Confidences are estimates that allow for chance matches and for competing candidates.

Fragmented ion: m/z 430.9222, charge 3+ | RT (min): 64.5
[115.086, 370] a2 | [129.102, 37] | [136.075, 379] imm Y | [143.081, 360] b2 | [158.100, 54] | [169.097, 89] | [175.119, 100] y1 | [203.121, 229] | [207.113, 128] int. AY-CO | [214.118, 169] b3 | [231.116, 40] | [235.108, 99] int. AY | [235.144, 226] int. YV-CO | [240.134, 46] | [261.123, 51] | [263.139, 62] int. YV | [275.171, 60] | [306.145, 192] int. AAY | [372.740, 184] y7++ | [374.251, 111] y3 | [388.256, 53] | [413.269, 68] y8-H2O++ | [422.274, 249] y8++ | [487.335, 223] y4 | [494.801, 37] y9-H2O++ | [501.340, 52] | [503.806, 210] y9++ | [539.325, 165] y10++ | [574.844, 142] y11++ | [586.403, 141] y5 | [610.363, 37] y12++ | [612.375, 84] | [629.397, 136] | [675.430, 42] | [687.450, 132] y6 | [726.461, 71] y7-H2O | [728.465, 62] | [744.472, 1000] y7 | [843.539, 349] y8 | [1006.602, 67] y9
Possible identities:
#1 AAAAYVGTVIAKR | high, 99%
Modifications: none
Chemical formula: C58H99N17O16
Theoretical neutral mass: 1289.7456 Da
Explained intensity: 84%
Cleavages seen: 11 of 12
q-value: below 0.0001
Neutral mass: 1289.745 Da
Order not fixed by the main ion series: A11-K12

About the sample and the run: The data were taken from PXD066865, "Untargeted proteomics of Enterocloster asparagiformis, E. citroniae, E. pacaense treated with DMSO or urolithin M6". Digestion was done with trypsin. MS/MS acquired on Orbitrap Fusion.